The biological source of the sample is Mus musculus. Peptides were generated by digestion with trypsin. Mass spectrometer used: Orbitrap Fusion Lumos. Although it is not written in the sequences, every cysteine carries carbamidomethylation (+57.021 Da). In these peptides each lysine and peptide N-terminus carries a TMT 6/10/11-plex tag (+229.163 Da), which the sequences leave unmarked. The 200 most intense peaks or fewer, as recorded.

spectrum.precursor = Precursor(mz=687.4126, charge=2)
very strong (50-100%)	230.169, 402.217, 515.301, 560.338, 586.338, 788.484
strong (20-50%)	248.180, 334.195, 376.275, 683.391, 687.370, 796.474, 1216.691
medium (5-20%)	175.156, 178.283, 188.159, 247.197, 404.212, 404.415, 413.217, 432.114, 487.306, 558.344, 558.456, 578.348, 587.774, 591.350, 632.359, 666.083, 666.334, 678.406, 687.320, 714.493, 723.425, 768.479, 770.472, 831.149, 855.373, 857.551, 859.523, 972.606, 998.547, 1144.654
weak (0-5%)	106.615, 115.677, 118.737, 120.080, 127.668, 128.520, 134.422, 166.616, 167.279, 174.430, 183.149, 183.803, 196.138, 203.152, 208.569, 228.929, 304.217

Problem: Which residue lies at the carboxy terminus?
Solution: That is lysine (K).

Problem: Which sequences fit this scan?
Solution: GDLAPLW(+15.99)K
Probability correct: 90%
Not ruled out: none in contention

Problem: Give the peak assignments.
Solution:
mz,ion
376.275,y1 +K
578.348,y2 +W(+15.99)
788.484,y4 +PL
859.523,y5 +A
972.606,y6 +L
402.217,b2 +GD
515.301,b3 +L
586.338,b4 +A
683.391,b5 +P
796.474,b6 +L
998.547,b7 +W(+15.99)
560.338,y2-H2O
770.472,y4-H2O
487.306,a3
558.344,a4
768.479,a6
678.406,prec-H2O(2+)
413.217,int PLW(+15.99)
230.169,whole tag

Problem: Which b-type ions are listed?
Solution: b2, b3, b4, b5, b6 and b7.

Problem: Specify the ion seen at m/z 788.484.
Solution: The peak at m/z 788.484 is the ion y4, which here means the last 4 residues (PLWK), charge 1+.